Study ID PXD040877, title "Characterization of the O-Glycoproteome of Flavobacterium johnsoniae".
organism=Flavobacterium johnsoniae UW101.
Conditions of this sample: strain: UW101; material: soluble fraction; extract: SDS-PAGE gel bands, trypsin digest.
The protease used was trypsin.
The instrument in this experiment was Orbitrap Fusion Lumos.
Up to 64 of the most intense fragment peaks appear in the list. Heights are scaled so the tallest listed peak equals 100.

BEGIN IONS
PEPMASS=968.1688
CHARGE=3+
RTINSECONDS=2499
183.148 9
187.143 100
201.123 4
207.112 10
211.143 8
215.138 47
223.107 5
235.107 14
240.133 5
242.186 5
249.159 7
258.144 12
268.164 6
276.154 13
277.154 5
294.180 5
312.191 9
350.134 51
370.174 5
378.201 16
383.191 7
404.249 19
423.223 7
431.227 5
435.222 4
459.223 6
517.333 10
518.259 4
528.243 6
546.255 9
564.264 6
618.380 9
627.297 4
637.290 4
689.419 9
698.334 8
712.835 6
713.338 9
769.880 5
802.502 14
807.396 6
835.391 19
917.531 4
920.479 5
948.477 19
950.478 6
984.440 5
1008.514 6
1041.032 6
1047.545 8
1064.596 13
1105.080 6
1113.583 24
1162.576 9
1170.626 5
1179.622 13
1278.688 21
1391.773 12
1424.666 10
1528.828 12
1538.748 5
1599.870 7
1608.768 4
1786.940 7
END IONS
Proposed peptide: TLYADLPLTEGEAHIVDFDLATLKEK
Reliability: 99%
Modifications: none
Elemental formula: C132H208N30O43
Theoretical neutral mass: 2901.5012 Da
From protein: Cell division ATP-binding protein FtsE (Fjoh_2245, A5FHQ2)
Organism: Flavobacterium johnsoniae
Precursor neutral mass: 2901.485 Da
Residues the ladder does not order: T1-L2, A4-D5, P7-L8, T9-E12, E25-K26
Peak annotations: 183.148 -> int(LP-CO), 187.143 -> a2, 207.112 -> int(YA-CO), 211.143 -> int(LP), 215.138 -> b2, 235.107 -> int(YA), 242.186 -> int(LK), 249.159 -> int(LY-CO), 258.144 -> y2-H2O, 276.154 -> y2, 277.154 -> int(LY), 294.180 -> int(PLT-H2O), 312.191 -> int(PLT), 350.134 -> int(YAD), 378.201 -> b3, 404.249 -> y3, 431.227 -> b4-H2O, 517.333 -> y4, 546.255 -> b5-H2O, 564.264 -> b5, 618.380 -> y5, 627.297 -> int(PLTEGE), 689.419 -> y6, 802.502 -> y7, 917.531 -> y8, 1008.514 -> y18++, 1064.596 -> y9, 1113.583 -> y20++, 1179.622 -> y10, 1278.688 -> y11, 1391.773 -> y12, 1528.828 -> y13, 1599.870 -> y14